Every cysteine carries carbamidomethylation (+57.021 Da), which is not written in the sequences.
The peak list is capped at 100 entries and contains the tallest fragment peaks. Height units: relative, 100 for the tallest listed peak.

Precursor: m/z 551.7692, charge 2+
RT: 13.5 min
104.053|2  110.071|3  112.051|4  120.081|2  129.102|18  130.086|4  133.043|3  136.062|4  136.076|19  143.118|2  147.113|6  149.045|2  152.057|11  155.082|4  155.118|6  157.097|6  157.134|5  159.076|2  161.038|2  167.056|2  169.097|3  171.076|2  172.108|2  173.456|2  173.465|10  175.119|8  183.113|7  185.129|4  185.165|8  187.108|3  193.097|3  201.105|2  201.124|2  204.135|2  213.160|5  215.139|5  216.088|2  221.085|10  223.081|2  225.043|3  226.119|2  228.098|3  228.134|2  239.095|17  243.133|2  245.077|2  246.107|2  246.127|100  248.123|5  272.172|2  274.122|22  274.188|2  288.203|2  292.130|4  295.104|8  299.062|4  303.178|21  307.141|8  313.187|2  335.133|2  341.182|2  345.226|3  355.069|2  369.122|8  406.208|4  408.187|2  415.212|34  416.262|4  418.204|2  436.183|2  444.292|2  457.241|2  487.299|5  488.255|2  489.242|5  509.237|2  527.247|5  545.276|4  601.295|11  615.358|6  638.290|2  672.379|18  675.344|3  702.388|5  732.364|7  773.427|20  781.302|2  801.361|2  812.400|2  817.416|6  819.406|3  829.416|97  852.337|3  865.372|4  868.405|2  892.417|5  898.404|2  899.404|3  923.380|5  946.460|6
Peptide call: CIPGSVADQR, 99%
Modified residues: only the fixed ones | Formula: C44H75N15O16S | Monoisotopic mass: 1101.5237 Da | Error: +0.1 ppm | Matched intensity: 46% | Backbone bonds with an ion: 7 of 9 | Observed mass: 1101.524 Da
Interpreted peaks: a1 133.043 | internal PG 155.082 | internal SV-H2O 169.097 | y1 175.119 | internal SV 187.108 | a2 246.127 | b2 274.122 | y2 303.178 | internal PGSV 341.182 | y8-H2O 2+ 406.208 | y8 2+ 415.212 | y3 418.204 | y4 489.242 | internal PGSVAD 527.247 | y6 675.344 | y7 732.364 | y8 829.416

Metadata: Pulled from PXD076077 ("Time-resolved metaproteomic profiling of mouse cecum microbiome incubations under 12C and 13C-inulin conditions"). enzyme=trypsin. Fragment spectra were generated by HCD and measured on Orbitrap Fusion.